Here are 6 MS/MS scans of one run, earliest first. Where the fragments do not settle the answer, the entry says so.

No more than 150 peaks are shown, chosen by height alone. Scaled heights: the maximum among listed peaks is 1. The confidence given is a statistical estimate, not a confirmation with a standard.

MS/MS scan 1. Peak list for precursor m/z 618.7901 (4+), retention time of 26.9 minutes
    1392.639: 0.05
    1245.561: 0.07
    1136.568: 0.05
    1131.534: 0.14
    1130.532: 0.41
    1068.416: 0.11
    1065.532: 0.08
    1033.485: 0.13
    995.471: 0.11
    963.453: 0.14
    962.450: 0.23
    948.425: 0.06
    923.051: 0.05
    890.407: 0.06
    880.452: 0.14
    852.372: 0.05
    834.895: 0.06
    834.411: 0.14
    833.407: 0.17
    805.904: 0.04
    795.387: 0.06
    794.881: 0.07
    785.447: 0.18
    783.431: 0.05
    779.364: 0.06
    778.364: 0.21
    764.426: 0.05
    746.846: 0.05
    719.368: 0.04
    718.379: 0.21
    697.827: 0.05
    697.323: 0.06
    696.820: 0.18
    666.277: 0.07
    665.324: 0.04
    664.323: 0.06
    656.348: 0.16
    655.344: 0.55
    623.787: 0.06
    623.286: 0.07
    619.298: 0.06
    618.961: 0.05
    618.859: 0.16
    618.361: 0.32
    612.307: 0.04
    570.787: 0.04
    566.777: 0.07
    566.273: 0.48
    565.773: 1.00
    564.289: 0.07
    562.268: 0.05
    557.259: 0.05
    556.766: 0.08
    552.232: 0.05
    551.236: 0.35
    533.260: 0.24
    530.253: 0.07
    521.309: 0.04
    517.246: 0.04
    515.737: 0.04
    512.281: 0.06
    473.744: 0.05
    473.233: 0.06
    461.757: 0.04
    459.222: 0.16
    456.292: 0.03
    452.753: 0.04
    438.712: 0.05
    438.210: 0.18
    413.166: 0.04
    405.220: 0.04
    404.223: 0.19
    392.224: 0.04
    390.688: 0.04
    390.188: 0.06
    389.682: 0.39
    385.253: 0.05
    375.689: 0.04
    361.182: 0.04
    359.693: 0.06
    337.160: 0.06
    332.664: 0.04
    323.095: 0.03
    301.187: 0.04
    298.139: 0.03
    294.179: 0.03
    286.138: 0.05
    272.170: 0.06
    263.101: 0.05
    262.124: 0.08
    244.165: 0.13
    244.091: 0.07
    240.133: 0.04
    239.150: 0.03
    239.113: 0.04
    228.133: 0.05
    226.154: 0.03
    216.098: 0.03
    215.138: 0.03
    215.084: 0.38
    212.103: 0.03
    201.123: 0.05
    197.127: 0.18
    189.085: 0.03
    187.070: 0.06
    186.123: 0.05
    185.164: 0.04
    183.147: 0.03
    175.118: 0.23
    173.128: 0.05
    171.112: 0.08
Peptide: (+42.01)-M(+15.99)MQAHINPVFDPAEDGKEASAR (low, 50%); else (+42.01)-MM(+15.99)QAHINPVFDPAEDGKEASAR (low, 50%)
The peaks do not settle the modification site.
Identified fragments for the first candidate: 175.118 is y1; 240.133 is y7+++; 298.139 is internal-PAE; 337.160 is internal-QAH; 359.693 is y7++; 404.223 is y4; 413.166 is internal-DPAE; 459.222 is internal-PVFD; 517.246 is y10++; 530.253 is y15+++; 533.260 is y5; 556.766 is y11-H2O++; 557.259 is y11-NH3++; 565.773 is y11++; 566.273 is y11++ iso1; 566.777 is y11++ iso2; 623.286 is y12++; 623.787 is y12++ iso1; 696.820 is y13++; 697.323 is y13++ iso1; 697.827 is y13++ iso2; 718.379 is y7; 794.881 is y15++; 795.387 is y15++ iso1; 833.407 is y8; 834.411 is y8 iso1; 962.450 is y9; 963.453 is y9 iso1; 1033.485 is y10; 1130.532 is y11; 1131.534 is y11 iso1; 1245.561 is y12; 1392.639 is y13

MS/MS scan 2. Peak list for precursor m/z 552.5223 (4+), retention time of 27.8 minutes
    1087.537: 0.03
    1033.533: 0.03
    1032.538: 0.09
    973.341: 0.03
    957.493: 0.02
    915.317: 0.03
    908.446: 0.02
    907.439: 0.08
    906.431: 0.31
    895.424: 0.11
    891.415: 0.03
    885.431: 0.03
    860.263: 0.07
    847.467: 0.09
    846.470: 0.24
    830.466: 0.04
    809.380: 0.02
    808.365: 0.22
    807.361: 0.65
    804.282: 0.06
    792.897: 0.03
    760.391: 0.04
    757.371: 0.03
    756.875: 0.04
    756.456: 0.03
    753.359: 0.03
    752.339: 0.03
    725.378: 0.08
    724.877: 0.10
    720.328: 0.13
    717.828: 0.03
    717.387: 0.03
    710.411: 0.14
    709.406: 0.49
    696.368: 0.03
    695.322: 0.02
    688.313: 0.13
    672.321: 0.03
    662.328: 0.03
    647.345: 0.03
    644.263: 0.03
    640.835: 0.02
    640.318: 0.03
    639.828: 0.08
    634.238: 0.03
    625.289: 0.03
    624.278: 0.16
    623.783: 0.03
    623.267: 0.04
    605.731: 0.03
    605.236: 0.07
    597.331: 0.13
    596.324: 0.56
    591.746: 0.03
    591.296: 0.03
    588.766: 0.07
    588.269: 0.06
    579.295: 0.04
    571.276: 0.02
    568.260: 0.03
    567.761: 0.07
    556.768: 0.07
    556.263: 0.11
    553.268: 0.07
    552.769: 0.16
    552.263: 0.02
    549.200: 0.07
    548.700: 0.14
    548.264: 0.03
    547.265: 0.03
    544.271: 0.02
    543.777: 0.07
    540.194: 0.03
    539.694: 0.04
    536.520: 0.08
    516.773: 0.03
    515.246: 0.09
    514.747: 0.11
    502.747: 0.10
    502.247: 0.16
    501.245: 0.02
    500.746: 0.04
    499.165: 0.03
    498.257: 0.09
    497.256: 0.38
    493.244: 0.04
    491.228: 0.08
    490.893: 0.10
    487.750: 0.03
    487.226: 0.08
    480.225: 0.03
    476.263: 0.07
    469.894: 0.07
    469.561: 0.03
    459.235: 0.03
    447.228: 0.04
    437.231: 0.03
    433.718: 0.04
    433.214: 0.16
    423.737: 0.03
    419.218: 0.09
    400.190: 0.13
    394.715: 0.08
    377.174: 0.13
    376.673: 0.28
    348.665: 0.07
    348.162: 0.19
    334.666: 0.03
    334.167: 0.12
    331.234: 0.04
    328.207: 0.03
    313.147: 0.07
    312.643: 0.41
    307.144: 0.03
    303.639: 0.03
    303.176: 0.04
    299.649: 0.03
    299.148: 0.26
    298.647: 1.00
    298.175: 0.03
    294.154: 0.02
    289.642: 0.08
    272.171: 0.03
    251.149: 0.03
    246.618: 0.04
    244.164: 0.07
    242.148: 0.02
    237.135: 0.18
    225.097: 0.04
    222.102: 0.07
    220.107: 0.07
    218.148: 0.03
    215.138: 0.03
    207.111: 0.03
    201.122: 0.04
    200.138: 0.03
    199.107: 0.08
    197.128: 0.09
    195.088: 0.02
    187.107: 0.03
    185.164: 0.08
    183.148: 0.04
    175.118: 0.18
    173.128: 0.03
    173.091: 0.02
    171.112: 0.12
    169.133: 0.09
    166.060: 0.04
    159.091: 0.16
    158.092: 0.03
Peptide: GARDSHAGLYM(+15.99)WHLVGHQR (high, 99%)
Mass error: -0.1 ppm; Backbone bonds with an ion: 14 of 18
Identified fragments: 158.092 is y1-NH3; 159.091 is W immonium; 175.118 is y1; 242.148 is internal-AGL; 294.154 is internal-VGH; 303.176 is y2; 303.639 is b6-H2O++; 312.643 is b6++; 313.147 is b6++ iso1; 348.162 is b7++; 348.665 is b7++ iso1; 376.673 is b8++; 377.174 is b8++ iso1; 400.190 is b4; 423.737 is y7++; 433.214 is b9++; 433.718 is b9++ iso1; 437.231 is internal-WHL; 480.225 is y4-NH3; 487.226 is b5; 497.256 is y4; 498.257 is y4 iso1; 514.747 is b10++; 515.246 is b10++ iso1; 516.773 is y8++; 536.520 is prec-CH4SO++++; 579.295 is y5-NH3; 588.269 is b11++; 588.766 is b11++ iso1; 596.324 is y5; 597.331 is y5 iso1; 624.278 is b6; 634.238 is internal-YM(+15.99)WH; 695.322 is b7; 709.406 is y6; 710.411 is y6 iso1; 724.877 is y12-CH4SO++; 725.378 is y12-CH4SO++ iso1; 752.339 is b8; 756.875 is y12++; 757.371 is y12++ iso1; 846.470 is y7; 847.467 is y7 iso1; 895.424 is y15-H2O++; 1032.538 is y8; 1033.533 is y8 iso1

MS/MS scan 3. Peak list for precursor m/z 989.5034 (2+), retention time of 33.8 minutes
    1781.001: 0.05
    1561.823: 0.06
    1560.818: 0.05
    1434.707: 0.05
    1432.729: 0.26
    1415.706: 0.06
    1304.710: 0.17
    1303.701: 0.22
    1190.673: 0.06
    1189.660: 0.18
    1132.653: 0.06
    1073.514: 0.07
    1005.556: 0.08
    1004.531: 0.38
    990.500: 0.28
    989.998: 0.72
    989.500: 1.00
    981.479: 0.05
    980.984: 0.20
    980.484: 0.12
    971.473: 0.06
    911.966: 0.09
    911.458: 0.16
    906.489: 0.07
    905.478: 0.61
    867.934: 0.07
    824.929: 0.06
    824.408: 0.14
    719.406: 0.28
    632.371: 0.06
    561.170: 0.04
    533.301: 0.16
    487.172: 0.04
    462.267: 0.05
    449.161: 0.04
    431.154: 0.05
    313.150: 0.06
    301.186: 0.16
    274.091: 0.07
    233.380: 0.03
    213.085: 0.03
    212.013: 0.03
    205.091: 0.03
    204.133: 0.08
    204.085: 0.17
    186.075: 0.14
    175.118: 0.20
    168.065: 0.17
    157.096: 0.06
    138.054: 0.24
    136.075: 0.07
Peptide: GVSSSQENGKVWSVASTVR (high, 99%)
Mass error: +0.3 ppm; Backbone bonds with an ion: 15 of 18
Identified fragments: 157.096 is b2; 175.118 is y1; 313.150 is b4-H2O; 462.267 is y4; 533.301 is y5; 632.371 is y6; 719.406 is y7; 824.408 is y15++; 867.934 is y16++; 905.478 is y8; 906.489 is y8 iso1; 911.458 is y17++; 911.966 is y17++ iso1; 980.484 is prec-H2O++; 980.984 is prec-NH3++; 981.479 is prec-NH3++ iso1; 989.500 is prec++; 989.998 is prec++ iso1; 990.500 is prec++ iso2; 1004.531 is y9; 1073.514 is b11; 1132.653 is y10; 1189.660 is y11; 1190.673 is y11 iso1; 1303.701 is y12; 1304.710 is y12 iso1; 1415.706 is y13-NH3; 1432.729 is y13; 1560.818 is y14; 1561.823 is y14 iso1

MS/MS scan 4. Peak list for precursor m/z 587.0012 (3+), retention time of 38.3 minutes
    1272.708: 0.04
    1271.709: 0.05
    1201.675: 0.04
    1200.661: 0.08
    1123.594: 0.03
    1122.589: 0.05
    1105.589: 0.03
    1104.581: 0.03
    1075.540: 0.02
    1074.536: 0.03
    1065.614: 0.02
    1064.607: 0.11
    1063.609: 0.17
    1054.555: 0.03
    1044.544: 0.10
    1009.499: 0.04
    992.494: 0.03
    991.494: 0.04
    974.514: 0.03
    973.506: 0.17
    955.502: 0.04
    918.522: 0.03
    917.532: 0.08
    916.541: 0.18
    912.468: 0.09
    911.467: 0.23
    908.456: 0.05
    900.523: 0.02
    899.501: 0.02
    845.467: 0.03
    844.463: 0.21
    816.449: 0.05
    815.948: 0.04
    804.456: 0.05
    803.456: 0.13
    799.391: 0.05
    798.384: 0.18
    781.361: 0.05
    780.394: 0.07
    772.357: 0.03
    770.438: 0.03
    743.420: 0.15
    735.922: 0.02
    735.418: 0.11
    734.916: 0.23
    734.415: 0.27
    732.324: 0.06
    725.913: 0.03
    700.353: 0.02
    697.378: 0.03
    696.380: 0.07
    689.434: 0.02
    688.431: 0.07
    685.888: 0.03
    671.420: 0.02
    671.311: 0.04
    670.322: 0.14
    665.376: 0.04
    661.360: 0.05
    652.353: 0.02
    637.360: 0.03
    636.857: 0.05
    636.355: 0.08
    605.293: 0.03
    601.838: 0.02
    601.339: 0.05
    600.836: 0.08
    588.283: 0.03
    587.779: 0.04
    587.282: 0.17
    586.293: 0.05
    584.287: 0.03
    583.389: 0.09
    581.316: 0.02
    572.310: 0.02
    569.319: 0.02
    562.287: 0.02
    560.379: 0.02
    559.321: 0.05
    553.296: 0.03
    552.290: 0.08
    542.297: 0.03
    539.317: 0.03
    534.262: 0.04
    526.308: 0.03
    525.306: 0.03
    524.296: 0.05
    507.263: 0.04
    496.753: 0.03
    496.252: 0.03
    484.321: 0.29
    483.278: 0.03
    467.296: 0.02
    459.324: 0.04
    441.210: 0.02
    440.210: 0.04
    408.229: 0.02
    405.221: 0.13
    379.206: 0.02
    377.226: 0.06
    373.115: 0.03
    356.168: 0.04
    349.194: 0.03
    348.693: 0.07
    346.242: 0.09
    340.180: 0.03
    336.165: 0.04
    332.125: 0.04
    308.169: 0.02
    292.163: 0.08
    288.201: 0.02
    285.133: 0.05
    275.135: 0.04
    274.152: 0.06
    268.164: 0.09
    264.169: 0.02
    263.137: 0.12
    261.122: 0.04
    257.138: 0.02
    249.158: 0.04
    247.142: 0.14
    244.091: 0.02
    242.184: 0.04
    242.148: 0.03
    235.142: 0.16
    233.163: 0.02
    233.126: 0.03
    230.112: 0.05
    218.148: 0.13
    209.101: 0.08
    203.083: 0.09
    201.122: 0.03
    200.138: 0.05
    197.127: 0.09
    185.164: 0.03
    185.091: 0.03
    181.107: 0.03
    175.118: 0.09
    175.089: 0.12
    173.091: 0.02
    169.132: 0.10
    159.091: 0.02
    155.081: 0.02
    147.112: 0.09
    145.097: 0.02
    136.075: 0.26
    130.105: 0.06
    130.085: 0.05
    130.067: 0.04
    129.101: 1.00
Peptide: KYPVAHFIDQTLKAK (high, 99%)
Mass error: -0.6 ppm; Backbone bonds with an ion: 14 of 14
Identified fragments: 129.101 is y1-H2O; 130.085 is y1-NH3; 130.105 is y1-H2O iso1; 136.075 is Y immonium; 147.112 is y1; 200.138 is y2-H2O; 201.122 is y2-NH3; 218.148 is y2; 264.169 is a2; 268.164 is internal-PVA; 274.152 is b2-H2O; 275.135 is b2-NH3; 292.163 is b2; 308.169 is internal-VAH; 340.180 is b6-NH3++; 346.242 is y3; 348.693 is b6++; 349.194 is b6++ iso1; 356.168 is internal-AHF; 405.221 is internal-PVAH; 459.324 is y4; 542.297 is b5-NH3; 552.290 is internal-PVAHF; 553.296 is internal-PVAHF iso1; 559.321 is b5; 560.379 is y5; 600.836 is y10++; 601.339 is y10++ iso1; 601.838 is y10++ iso2; 636.355 is y11++; 636.857 is y11++ iso1; 637.360 is y11++ iso2; 665.376 is internal-PVAHFI; 685.888 is y12++; 688.431 is y6; 689.434 is y6 iso1; 696.380 is b6; 697.378 is b6 iso1; 734.415 is y13++; 734.916 is y13++ iso1; 735.418 is y13++ iso2; 735.922 is y13++ iso3; 803.456 is y7; 804.456 is y7 iso1; 815.948 is y14++; 816.449 is y14++ iso1; 916.541 is y8; 1063.609 is y9; 1064.607 is y9 iso1; 1065.614 is y9 iso2; 1200.661 is y10; 1271.709 is y11; 1272.708 is y11 iso1

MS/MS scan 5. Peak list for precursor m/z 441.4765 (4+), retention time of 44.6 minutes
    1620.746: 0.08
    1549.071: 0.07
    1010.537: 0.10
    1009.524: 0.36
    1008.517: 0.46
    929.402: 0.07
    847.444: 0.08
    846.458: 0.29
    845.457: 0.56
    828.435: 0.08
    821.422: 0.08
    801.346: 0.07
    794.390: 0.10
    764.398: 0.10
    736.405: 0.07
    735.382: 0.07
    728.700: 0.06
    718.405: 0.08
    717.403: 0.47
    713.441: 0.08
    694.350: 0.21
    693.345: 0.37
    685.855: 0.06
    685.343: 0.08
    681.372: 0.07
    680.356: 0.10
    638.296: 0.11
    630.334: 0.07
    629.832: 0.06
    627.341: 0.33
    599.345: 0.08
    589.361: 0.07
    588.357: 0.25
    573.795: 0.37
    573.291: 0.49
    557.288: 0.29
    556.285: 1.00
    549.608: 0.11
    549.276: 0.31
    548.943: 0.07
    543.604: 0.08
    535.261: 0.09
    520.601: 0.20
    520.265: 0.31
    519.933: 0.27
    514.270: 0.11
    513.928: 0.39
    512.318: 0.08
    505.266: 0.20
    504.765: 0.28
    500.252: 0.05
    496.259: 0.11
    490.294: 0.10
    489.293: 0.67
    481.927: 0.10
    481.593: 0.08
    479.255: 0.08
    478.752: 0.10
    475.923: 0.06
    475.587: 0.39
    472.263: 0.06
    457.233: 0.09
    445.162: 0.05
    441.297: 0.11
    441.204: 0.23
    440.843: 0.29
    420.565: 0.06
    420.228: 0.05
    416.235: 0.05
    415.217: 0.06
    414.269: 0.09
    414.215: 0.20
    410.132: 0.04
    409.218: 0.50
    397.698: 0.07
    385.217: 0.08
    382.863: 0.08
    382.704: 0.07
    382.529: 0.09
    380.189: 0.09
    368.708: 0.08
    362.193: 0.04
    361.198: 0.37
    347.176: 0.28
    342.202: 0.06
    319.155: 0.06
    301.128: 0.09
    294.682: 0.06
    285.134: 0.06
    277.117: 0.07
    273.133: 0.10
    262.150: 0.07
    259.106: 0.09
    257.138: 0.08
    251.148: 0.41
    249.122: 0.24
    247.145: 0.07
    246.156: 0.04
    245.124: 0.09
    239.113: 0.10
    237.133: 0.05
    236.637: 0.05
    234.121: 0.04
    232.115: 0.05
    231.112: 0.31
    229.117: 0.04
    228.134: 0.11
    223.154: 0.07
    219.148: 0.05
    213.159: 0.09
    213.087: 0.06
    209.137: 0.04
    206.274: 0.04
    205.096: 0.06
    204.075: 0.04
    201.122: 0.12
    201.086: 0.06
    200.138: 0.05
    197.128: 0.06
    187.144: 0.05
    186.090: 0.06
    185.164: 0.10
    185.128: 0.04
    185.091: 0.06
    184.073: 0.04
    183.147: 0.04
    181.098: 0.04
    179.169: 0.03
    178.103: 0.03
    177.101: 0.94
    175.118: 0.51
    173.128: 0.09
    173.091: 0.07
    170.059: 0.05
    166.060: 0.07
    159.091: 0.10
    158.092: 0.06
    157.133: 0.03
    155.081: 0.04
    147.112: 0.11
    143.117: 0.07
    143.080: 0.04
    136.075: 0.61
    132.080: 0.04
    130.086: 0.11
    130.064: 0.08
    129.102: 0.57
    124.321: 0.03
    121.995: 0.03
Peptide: VQ(+0.98)FELHYQEVKWR (medium, 80%); else VQFELHYQEVKWR picked at isotope +1 (very low, 20%)
The extra dalton could be deamidation or an isotope peak.
Identified fragments for the first candidate: 136.075 is Y immonium; 158.092 is y1-NH3; 159.091 is W immonium; 175.118 is y1; 201.122 is a2; 229.117 is b2; 236.637 is y3-NH3++; 294.682 is y4++; 361.198 is y2; 380.189 is internal-ELH; 382.529 is y8+++; 382.863 is y8+++ iso1; 420.228 is y9+++; 420.565 is y9+++ iso1; 472.263 is y3-NH3; 489.293 is y3; 490.294 is y3 iso1; 504.765 is y7++; 505.266 is y7++ iso1; 573.291 is y8++; 573.795 is y8++ iso1; 588.357 is y4; 589.361 is y4 iso1; 629.832 is y9++; 630.334 is y9++ iso1; 685.343 is y10-H2O++; 693.345 is b11-NH3++; 717.403 is y5; 718.405 is y5 iso1; 828.435 is y6-NH3; 845.457 is y6; 846.458 is y6 iso1; 1008.517 is y7; 1009.524 is y7 iso1

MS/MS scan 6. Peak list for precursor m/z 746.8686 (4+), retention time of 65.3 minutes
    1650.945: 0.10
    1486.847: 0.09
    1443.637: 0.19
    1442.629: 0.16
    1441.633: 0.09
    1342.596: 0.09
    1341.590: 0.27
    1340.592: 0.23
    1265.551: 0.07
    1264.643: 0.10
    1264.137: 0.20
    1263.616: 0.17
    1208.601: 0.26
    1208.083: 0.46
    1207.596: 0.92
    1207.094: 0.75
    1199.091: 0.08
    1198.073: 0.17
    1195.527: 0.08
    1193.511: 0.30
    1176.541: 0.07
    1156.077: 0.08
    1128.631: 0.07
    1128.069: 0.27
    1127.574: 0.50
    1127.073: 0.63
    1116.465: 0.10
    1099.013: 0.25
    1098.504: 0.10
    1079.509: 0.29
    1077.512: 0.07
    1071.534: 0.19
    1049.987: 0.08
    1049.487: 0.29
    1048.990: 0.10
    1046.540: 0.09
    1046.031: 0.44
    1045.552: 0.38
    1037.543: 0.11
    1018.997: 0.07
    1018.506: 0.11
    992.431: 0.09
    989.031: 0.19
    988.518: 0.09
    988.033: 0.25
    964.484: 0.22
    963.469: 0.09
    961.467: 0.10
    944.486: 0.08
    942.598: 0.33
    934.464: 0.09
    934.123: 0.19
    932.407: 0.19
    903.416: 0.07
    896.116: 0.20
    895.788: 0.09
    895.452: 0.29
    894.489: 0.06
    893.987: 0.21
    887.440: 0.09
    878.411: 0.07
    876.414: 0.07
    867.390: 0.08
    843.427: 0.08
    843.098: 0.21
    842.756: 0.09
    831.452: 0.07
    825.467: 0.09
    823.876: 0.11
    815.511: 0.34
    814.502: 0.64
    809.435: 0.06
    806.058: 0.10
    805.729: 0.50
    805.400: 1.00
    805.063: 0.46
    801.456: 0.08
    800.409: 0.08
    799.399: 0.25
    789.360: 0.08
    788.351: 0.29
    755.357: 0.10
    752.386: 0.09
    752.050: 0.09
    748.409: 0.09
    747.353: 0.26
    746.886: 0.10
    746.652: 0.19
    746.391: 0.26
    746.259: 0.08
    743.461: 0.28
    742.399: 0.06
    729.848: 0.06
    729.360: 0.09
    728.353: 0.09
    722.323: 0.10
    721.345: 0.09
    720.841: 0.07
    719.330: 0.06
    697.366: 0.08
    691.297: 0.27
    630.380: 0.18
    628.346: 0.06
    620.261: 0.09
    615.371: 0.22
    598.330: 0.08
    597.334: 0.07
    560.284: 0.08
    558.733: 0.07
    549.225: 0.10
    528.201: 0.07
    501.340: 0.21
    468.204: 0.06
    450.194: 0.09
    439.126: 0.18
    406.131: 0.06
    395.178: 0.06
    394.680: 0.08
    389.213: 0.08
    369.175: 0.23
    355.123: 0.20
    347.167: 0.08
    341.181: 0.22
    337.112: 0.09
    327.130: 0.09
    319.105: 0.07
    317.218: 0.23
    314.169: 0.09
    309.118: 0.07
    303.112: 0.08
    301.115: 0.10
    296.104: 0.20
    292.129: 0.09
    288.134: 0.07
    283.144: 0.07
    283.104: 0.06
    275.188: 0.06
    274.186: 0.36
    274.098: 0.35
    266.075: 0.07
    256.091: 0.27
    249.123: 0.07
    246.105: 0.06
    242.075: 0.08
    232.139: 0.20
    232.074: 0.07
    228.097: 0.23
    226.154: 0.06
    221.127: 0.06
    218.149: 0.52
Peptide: NADGTIC(+57.02)YDSTHYKETWKALEALVAK (high, 99%)
Mass error: +2.2 ppm; Backbone bonds with an ion: 17 of 25
Identified fragments: 218.149 is y2; 283.104 is b3-H2O; 301.115 is b3; 314.169 is internal-ALE; 317.218 is y3; 439.126 is internal-C(+57.02)YD; 501.340 is y5; 615.371 is y11++; 630.380 is y6; 697.366 is y18+++; 743.461 is y7; 805.063 is y20+++; 805.400 is y20+++ iso1; 805.729 is y20+++ iso2; 806.058 is y20+++ iso3; 814.502 is y8; 815.511 is y8 iso1; 825.467 is y14++; 842.756 is y21+++; 893.987 is y15++; 894.489 is y15++ iso1; 895.452 is y23+++; 895.788 is y23+++ iso1; 896.116 is y23+++ iso2; 942.598 is y9; 988.033 is y17++; 1045.552 is y18++; 1127.073 is y19++; 1127.574 is y19++ iso1; 1128.069 is y19++ iso2; 1198.073 is y20-H2O++; 1207.094 is y20++; 1207.596 is y20++ iso1; 1263.616 is y21++; 1486.847 is y13

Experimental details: The sample is from Homo sapiens. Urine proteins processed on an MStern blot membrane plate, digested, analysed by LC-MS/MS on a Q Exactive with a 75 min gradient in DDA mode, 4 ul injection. Enzyme: trypsin. Frag. method: HCD.